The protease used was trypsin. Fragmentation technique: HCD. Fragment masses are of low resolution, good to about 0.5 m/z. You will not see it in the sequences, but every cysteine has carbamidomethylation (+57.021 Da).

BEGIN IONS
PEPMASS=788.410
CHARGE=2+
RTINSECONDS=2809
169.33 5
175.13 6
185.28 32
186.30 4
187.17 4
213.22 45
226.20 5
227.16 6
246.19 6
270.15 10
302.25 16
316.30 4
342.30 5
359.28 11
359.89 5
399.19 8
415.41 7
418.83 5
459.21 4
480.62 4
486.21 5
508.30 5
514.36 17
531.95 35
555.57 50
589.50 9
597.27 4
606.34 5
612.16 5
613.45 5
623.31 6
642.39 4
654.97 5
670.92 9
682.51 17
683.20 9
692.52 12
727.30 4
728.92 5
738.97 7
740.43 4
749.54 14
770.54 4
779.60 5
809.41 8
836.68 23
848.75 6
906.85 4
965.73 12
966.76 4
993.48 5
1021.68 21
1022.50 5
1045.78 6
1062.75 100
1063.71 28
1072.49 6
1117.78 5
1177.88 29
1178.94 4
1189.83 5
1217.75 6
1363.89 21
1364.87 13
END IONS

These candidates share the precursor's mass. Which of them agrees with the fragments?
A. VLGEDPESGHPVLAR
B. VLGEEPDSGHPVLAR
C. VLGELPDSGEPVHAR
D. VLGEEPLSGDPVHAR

Answer: A
The b and y ions that match come to 23 for A, 19 for B, 10 for C and 10 for D.

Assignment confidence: near certain
Ions assigned: 175.13 = y1, 185.28 = a2, 213.22 = b2, 246.19 = y2, 270.15 = b3, 342.30 = y3-NH3, 359.28 = y3, 399.19 = b4, 418.83 = y8^2+, 514.36 = b5, 531.95 = y10^2+, 555.57 = y5, 589.50 = y11^2+, 682.51 = y13^2+, 692.52 = y6, 738.97 = y14^2+, 740.43 = b7, 749.54 = y7, 779.60 = precursor-H2O^2+, 809.41 = b8-H2O, 836.68 = y8, 965.73 = y9, 966.76 = y9 isotope, 1021.68 = b10, 1022.50 = b10 isotope, 1045.78 = y10-NH3, 1062.75 = y10, 1063.71 = y10 isotope, 1177.88 = y11, 1178.94 = y11 isotope, 1217.75 = b12, 1363.89 = y13, 1364.87 = y13 isotope